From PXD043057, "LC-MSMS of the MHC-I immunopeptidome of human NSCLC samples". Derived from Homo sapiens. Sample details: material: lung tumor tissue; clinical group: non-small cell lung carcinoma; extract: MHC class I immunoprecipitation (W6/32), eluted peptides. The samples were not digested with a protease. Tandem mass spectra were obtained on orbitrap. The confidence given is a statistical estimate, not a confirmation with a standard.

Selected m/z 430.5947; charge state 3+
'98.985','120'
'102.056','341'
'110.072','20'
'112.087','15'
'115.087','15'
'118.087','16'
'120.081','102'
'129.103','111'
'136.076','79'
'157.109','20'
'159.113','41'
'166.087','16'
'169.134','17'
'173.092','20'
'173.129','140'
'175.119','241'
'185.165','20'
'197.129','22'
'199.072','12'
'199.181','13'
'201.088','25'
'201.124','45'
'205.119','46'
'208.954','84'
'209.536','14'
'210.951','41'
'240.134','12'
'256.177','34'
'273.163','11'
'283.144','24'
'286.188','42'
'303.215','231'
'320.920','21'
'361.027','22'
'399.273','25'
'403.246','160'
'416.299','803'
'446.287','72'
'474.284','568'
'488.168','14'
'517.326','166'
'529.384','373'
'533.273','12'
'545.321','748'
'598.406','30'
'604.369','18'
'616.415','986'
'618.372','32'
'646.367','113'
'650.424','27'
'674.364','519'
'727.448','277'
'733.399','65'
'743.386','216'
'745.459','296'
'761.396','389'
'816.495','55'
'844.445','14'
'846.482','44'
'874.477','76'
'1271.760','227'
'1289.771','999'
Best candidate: RVFAAESIIKR (confident, 99%)
Chemical formula: C58H100N18O15
Precursor mass error: +0.6 ppm
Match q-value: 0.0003
Organism: Homo sapiens
Observed mass: 1288.762 Da
Assigned peaks: 175.119 y1, 303.215 y2, 416.299 y3, 529.384 y4, 616.415 y5, 745.459 y6, 816.495 y7, 256.177 b2, 403.246 b3, 474.284 b4, 545.321 b5, 273.163 b5 2+, 674.364 b6, 761.396 b7, 874.477 b8, 157.109 y1-H2O, 286.188 y2-NH3, 399.273 y3-NH3, 598.406 y5-H2O, 727.448 y6-H2O, 743.386 b7-H2O, 446.287 a4, 517.326 a5, 646.367 a6, 733.399 a7, 846.482 a8, 1289.771 parent, 173.092 AE-CO internal, 173.129 SI-CO internal, 201.088 AE internal, 201.124 SI internal, 102.056 imm. E, 112.087 imm. R-NH3, 120.081 imm. F